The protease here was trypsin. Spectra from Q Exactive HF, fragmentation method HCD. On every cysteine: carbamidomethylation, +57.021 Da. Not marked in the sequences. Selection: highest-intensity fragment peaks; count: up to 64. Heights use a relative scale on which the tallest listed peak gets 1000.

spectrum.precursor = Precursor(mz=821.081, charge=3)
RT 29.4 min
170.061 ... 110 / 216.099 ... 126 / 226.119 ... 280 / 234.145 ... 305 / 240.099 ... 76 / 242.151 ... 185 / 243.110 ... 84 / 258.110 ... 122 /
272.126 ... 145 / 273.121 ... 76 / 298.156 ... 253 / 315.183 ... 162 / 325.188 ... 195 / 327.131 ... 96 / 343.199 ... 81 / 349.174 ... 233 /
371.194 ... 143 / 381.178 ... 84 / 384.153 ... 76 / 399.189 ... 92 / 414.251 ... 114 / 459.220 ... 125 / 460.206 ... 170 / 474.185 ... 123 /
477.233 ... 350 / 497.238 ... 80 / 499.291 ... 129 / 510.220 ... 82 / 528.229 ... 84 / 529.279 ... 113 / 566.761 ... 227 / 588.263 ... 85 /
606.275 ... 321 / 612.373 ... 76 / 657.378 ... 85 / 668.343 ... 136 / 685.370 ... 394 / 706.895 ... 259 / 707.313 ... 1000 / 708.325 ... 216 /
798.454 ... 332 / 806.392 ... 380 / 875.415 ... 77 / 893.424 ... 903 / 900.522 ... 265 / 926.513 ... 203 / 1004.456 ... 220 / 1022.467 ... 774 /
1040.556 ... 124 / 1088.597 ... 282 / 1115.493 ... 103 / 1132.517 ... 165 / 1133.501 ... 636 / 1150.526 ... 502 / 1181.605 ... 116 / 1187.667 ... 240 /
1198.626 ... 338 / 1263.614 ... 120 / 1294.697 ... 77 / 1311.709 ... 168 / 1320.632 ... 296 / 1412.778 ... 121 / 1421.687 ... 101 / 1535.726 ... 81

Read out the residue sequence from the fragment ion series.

The precursor ion (m/z 821.081, charge 3+) has a neutral mass of 2460.221 Da.

Starting from water plus a proton (19.018), the y series reads from the C-terminus:
y2 234.145: +215.127 = tentatively K + S, order unknown
y3 349.174: +115.029 = D
y4 477.233: +128.059 = Q
y5 606.275: +129.042 = E
y7 806.392: +200.117 = tentatively L/I + S, or T + V, order unknown
y8 893.424: +87.032 = S
y9 1022.467: +129.043 = E
y10 1150.526: +128.059 = Q
y11 1263.614: +113.088 = L/I
y12 1320.632: +57.018 = G
y13 1421.687: +101.055 = T
y14 1535.726: +114.039 = N
Delta (MH+ - last y): 925.50 = an open gap

Here is the b series, read from the N-terminus and starting from a proton (1.007):
b2 315.183: +314.176 = tentatively K + W, order unknown
b3 414.251: +99.068 = V
b4 529.279: +115.028 = D
b ion 685.370: +156.091 = tentatively R, or G + V, order unknown
b ion 798.454: +113.084 = L/I
b ion 926.513: +128.059 = Q
b ion 1040.556: +114.043 = N
b ion 1198.626: +158.070 = tentatively A + S, or G + T, order unknown
b ion 1311.709: +113.083 = L/I

Partial sequence: [314.176 Da]VD[156.091 Da]LQNTGLQES[200.117 Da]EQD[215.127 Da]. L is written for L/I.

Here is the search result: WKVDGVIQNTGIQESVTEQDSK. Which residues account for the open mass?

WK accounts for the 314.176 gap (calc. 314.174).
GV accounts for the 156.091 gap (calc. 156.090).
VT accounts for the 200.117 gap (calc. 200.116).
SK accounts for the 215.127 gap (calc. 215.127).
Calculated mass 2460.213 Da; observed 2460.221 Da.

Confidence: 0.99
Annotated peaks: 234.145: y2; 349.174: y3; 477.233: y4; 606.275: y5; 806.392: y7; 893.424: y8; 1022.467: y9; 1150.526: y10; 1263.614: y11; 1320.632: y12; 1421.687: y13; 1535.726: y14; 315.183: b2; 414.251: b3; 529.279: b4; 685.370: b6; 798.454: b7; 926.513: b8; 1040.556: b9; 1198.626: b11; 1311.709: b12; 459.220: y4-H2O; 460.206: y4-NH3; 588.263: y5-H2O; 875.415: y8-H2O; 1004.456: y9-H2O; 1132.517: y10-H2O; 1133.501: y10-NH3; 566.761: y10-H2O(2+); 298.156: b2-NH3; 668.343: b6-NH3; 1181.605: b11-NH3; 657.378: a6; 216.099: int(NT); 240.099: int(QE-H2O); 242.151: int(IQ); 243.110: int(QN); 258.110: int(QE); 272.126: int(VDG); 273.121: int(NTG); 343.199: int(KVD); 371.194: int(IQE); 474.185: int(TEQD)